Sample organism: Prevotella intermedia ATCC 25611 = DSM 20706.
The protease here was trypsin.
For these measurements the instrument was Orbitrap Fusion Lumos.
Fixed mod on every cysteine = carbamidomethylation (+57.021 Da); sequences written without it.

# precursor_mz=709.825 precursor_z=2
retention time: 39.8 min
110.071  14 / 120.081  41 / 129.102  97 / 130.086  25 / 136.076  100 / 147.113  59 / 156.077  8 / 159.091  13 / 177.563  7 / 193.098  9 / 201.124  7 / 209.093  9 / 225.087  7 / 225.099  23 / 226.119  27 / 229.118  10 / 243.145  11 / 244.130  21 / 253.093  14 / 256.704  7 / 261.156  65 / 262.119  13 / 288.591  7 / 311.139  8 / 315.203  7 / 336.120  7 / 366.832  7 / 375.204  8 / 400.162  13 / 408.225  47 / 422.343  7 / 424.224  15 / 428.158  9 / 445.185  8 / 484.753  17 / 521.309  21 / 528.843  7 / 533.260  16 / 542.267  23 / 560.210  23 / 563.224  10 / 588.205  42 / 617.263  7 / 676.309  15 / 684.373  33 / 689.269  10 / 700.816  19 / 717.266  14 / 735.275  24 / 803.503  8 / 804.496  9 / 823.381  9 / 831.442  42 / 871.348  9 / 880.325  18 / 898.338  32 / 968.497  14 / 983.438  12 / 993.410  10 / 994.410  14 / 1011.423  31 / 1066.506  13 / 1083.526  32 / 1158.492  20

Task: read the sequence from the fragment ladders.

From precursor m/z 709.825 and charge 2+, the neutral mass comes to 1417.635 Da.

Here is the y series, read from the C-terminus and starting from water plus a proton (19.018):
y1 147.113: +128.095 = K
y2 261.156: +114.043 = N
y3 408.225: +147.069 = F
y4 521.309: +113.084 = L/I
y5 684.373: +163.064 = Y
y6 831.442: +147.069 = F
y7 968.497: +137.055 = H
y8 1083.526: +115.029 = tentatively D
End of the y ladder to MH+: 335.12 = a stretch of undetermined residues

Beginning at a proton (1.007), read the b ions from the N-terminus:
b? 336.120: +335.113 = a stretch of undetermined residues
b? 588.205: +252.085 = perhaps D + H (order unknown)
b? 735.275: +147.070 = F
b? 898.338: +163.063 = Y
b? 1011.423: +113.085 = L/I
b? 1158.492: +147.069 = F
Last b ion to MH+ minus water: 242.14 = perhaps E + L/I, or K + N (order unknown)

Result: [gap 335.113][gap 115.029]HFYLFNK, incomplete where a mass is shown. L = Leu or Ile.

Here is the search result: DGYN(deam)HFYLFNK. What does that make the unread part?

DGY weighs 335.112, for the gap of 335.113.
N(deam) weighs 115.027, for the gap of 115.029.
Calculated mass 1417.630 Da; observed 1417.635 Da.

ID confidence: near certain, 99%
Fragment annotation:
m/z 147.113: y1
m/z 261.156: y2
m/z 408.225: y3
m/z 521.309: y4
m/z 684.373: y5
m/z 831.442: y6
m/z 968.497: y7
m/z 484.753: y7++
m/z 1083.526: y8
m/z 542.267: y8++
m/z 336.120: b3
m/z 588.205: b5
m/z 735.275: b6
m/z 898.338: b7
m/z 1011.423: b8
m/z 1158.492: b9
m/z 129.102: y1-H2O
m/z 130.086: y1-NH3
m/z 243.145: y2-H2O
m/z 244.130: y2-NH3
m/z 1066.506: y8-NH3
m/z 717.266: b6-H2O
m/z 880.325: b7-H2O
m/z 993.410: b8-H2O
m/z 560.210: a5
m/z 700.816: precursor-H2O++
m/z 225.099: internal N(deam)H-CO
m/z 253.093: internal N(deam)H
m/z 262.119: internal FN
m/z 311.139: internal FY
m/z 375.204: internal LFN
m/z 400.162: internal N(deam)HF
m/z 424.224: internal FYL
m/z 563.224: internal YN(deam)HF
m/z 110.071: H immonium
m/z 120.081: F immonium
m/z 136.076: Y immonium